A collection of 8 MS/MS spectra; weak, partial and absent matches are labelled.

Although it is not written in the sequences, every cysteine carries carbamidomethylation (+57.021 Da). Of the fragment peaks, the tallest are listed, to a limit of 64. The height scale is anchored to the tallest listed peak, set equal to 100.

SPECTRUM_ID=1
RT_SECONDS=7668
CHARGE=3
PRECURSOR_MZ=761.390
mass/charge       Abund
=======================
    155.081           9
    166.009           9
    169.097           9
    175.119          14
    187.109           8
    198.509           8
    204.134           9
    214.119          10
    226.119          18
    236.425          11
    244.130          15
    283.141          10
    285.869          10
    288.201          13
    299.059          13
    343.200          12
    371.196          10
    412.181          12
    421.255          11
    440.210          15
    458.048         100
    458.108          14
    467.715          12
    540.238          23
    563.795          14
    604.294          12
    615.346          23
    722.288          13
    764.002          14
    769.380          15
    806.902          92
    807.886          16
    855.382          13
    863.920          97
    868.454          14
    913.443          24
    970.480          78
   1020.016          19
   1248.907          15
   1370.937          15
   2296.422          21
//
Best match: GSVVNVNPTNTRPQ[+0.9840]SDTPEIR
ID confidence: weak
Other contenders: GSVVNVNPTN[+0.9840]TRPQSDTPEIR [weak]
Positional isomers that this scan does not fully resolve.
Taxon: Homo sapiens
Peak assignments (top candidate):
169.097: internal SV-H2O
175.119: y1
187.109: internal SV
214.119: internal VN
226.119: b3-H2O
244.130: b3
288.201: y2
343.200: b4
440.210: b5-NH3
615.346: y5
806.902: y14++
863.920: y15++
868.454: b9
913.443: y16++
970.480: y17++
1020.016: y18++

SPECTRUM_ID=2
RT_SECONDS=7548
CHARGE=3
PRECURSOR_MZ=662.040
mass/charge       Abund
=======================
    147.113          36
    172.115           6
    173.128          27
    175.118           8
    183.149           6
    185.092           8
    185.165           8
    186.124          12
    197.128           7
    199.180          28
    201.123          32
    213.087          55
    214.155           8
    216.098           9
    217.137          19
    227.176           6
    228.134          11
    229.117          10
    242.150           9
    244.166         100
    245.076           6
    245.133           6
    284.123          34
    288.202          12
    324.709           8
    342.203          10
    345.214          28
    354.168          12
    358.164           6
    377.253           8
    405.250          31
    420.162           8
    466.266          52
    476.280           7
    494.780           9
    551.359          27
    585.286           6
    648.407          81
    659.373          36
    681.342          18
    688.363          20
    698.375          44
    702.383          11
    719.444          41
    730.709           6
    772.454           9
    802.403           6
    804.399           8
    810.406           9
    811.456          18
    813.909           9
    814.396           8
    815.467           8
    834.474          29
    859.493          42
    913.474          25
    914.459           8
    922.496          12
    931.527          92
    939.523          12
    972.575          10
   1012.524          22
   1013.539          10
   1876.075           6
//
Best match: LLDLENIQIPDAPPPIPK selected as M+1
ID confidence: moderate
Other contenders: LLDLENIQ[+0.9840]IPDAPPPIPK [very weak]
Deamidation and a 13C precursor both add about 1 Da.
Taxon: Homo sapiens
Peak assignments (top candidate):
147.113: y1
185.092: internal PD-CO
199.180: a2
201.123: internal LD-CO
213.087: internal PD
214.155: internal IQ-CO
227.176: b2
228.134: internal NI
229.117: internal LD
242.150: internal IQ
244.166: y2
284.123: internal PDA
324.709: y6++
342.203: b3
358.164: internal DLE
405.250: internal PPPI
466.266: y9++
551.359: y5
648.407: y6
681.342: b6-NH3
698.375: b6
719.444: y7
811.456: b7
834.474: y8
922.496: b8-NH3
931.527: y9
939.523: b8

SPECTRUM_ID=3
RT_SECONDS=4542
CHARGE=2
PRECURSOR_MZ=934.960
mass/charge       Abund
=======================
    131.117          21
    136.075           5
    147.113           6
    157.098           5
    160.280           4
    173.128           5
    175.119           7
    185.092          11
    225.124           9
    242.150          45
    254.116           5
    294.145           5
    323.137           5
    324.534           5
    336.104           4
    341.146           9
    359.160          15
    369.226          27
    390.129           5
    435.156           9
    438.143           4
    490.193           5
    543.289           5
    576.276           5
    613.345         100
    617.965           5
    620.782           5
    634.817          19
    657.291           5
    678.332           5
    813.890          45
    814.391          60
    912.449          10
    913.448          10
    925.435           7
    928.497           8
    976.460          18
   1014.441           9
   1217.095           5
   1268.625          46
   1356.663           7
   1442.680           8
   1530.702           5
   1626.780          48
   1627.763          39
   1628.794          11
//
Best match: LQPSSSPENSLDPFPPR selected as M+1
ID confidence: strong
PTMs: none | Theoretical neutral mass: 1866.9112 Da | Taxon: Homo sapiens
Peak assignments:
157.098: internal PS-CO
175.119: y1
185.092: internal PS
225.124: b2-NH3
242.150: b2
323.137: internal PEN-H2O
341.146: internal PEN
369.226: y3
613.345: y5
634.817: y11++
678.332: y12++
813.890: y15++
814.391: y15++ isotope
1268.625: y11
1442.680: y13
1626.780: y15

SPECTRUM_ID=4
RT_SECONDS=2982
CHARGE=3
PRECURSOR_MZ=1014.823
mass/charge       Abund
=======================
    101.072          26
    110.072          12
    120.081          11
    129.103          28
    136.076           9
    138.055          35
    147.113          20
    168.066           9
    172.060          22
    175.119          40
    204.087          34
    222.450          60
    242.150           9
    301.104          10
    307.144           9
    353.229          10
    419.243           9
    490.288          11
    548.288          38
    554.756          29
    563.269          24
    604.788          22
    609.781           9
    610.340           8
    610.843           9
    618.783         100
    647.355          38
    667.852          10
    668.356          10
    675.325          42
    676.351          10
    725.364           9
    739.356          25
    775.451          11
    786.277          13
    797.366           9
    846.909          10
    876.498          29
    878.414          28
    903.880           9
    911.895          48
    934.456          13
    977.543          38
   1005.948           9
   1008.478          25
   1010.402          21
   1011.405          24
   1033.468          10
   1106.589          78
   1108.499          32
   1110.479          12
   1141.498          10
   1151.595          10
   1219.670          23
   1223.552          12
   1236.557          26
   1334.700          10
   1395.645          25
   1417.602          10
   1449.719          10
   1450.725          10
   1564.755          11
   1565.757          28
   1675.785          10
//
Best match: RPVHGESDTEQLQDDDIETTKVEMLR selected as M+1
ID confidence: strong
PTMs: none | Theoretical neutral mass: 3040.4408 Da | Taxon: Homo sapiens
Peak assignments:
101.072: imm. Q
110.072: imm. H
175.119: y1
242.150: internal QL
353.229: b3
419.243: y3
490.288: b4
548.288: y4
554.756: b10++
609.781: b11-H2O++
610.340: y10++
610.843: y10++ isotope
618.783: b11++
647.355: y5
667.852: y11++
668.356: y11++ isotope
675.325: b12++
676.351: b6
725.364: y12++
739.356: b13++
775.451: y6
846.909: y14++
876.498: y7
878.414: b8
911.895: b16++
977.543: y8
1008.478: prec-H2O+++
1106.589: y9
1108.499: b10
1219.670: y10
1236.557: b11
1334.700: y11
1449.719: y12
1450.725: y12 isotope
1564.755: y13
1565.757: y13 isotope
1675.785: y14-NH3

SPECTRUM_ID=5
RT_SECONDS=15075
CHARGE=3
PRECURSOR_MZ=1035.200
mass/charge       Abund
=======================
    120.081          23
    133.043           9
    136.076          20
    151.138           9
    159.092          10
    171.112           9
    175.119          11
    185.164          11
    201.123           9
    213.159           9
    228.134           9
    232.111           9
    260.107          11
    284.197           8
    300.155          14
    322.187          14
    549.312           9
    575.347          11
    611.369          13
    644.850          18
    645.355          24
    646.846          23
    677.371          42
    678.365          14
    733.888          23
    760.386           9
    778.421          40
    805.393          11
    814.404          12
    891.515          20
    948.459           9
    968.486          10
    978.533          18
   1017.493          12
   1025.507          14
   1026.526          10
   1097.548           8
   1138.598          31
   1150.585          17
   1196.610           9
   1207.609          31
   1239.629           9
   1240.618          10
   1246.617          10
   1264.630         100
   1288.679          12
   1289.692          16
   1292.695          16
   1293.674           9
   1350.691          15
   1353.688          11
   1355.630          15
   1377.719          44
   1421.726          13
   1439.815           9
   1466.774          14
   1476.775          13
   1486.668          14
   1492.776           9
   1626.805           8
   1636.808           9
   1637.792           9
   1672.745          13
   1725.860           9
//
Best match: AAAYNLVQHGITNLCVIGGDGSLTGANIFR selected as M+1
ID confidence: strong
PTMs: only the fixed ones | Theoretical neutral mass: 3101.5717 Da | Taxon: Homo sapiens
Peak assignments:
120.081: imm. F
133.043: imm. C(cam)
136.076: imm. Y
171.112: internal GI
175.119: y1
185.164: internal LV-CO
201.123: internal SL
213.159: internal LV
228.134: internal NL
232.111: internal CV-CO
260.107: internal CV
322.187: y2
549.312: y4
677.371: y6
733.888: b14++
778.421: y7
805.393: b15-NH3++
814.404: b8-NH3
968.486: b9
978.533: y9
1025.507: b10
1097.548: b22-H2O++
1138.598: b11
1150.585: y11
1207.609: y12
1246.617: y13-H2O
1264.630: y13
1353.688: b13
1377.719: y14
1466.774: b14
1476.775: y15
1626.805: b15
1636.808: y16
1725.860: b16

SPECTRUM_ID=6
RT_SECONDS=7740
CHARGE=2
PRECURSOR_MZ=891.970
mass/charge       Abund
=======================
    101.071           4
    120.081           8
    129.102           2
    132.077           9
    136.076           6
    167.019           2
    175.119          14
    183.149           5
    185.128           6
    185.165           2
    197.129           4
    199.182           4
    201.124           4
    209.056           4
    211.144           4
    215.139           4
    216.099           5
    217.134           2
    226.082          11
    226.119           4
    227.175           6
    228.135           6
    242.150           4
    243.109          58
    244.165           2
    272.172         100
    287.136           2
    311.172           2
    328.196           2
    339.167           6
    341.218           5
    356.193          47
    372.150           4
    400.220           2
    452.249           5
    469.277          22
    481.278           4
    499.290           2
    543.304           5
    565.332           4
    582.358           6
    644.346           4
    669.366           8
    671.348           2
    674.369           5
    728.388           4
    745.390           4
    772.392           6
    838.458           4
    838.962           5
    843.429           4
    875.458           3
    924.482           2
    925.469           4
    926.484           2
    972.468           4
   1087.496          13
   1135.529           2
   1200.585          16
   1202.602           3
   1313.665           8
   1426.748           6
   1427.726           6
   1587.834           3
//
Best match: NQILIIDEATANVDPR selected as M+1
ID confidence: strong
PTMs: none | Theoretical neutral mass: 1780.9319 Da | Taxon: Homo sapiens
Peak assignments:
101.071: imm. Q
175.119: y1
199.182: internal IL-CO
226.082: b2-NH3
227.175: internal IL
242.150: internal QI
243.109: b2
272.172: y2
287.136: internal TAN
328.196: a3
339.167: b3-NH3
356.193: b3
452.249: b4-NH3
469.277: b4
565.332: b5-NH3
582.358: b5
671.348: y6
772.392: y7
843.429: y8
972.468: y9
1087.496: y10
1200.585: y11
1313.665: y12
1426.748: y13

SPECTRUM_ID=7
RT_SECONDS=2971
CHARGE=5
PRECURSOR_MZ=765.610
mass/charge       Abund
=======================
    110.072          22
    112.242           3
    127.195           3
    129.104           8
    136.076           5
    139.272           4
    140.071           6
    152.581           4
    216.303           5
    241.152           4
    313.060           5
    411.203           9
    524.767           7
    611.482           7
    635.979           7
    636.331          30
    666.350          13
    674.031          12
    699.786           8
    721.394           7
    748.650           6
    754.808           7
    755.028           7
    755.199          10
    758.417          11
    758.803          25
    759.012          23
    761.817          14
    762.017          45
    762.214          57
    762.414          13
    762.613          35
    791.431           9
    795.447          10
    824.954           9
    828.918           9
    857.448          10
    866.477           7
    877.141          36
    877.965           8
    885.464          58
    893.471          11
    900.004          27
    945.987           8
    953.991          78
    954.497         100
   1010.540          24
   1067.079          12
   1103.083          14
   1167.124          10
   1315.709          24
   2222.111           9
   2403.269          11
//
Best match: QTTSNLGHLNKPSIQ[+0.9840]ALIHGLNRHYYSITINYR
ID confidence: moderate
Peak assignments:
110.072: imm. H
136.076: imm. Y
411.203: b8-H2O++
524.767: b10-H2O++
636.331: y15+++
666.350: y5
674.031: y16+++
762.017: prec-H2O^5
762.214: prec-NH3^5
762.414: y6-NH3
866.477: y7
885.464: y14++
953.991: y15++
954.497: y15++ isotope
1010.540: y16++
1067.079: y17++
1167.124: y19++
1315.709: y22++

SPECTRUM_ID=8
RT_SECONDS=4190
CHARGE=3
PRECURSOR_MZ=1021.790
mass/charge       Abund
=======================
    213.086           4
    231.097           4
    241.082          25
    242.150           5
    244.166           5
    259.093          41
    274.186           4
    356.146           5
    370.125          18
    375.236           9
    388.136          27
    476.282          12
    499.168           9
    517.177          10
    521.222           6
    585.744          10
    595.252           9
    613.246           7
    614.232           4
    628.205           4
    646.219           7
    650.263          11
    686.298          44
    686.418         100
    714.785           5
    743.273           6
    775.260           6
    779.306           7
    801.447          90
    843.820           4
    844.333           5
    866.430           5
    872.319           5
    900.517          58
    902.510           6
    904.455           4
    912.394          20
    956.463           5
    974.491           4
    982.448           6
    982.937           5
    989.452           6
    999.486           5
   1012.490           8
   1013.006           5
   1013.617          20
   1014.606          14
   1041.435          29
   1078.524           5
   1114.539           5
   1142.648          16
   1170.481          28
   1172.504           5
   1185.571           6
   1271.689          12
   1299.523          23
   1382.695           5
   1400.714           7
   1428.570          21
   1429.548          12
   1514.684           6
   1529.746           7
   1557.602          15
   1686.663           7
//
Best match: [+42.0106]-M[+15.9949]LTESGDPEEEEEEEEELVDPLTTVR
ID confidence: strong
PTMs: acetylation on the N-terminus and oxidation on M1 | Theoretical neutral mass: 3062.3285 Da
Peak assignments:
274.186: y2
356.146: internal PEE
370.125: internal EEE-H2O
375.236: y3
388.136: internal EEE
476.282: y4
517.177: internal EEEE
614.232: internal PEEEE
686.418: y6
743.273: internal PEEEEE
801.447: y7
900.517: y8
1013.617: y9
1142.648: y10
1271.689: y11
1382.695: y12-H2O
1400.714: y12
1529.746: y13

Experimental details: Organism of origin: Homo sapiens. The proteins had been digested by trypsin. Which fragmentation method? HCD.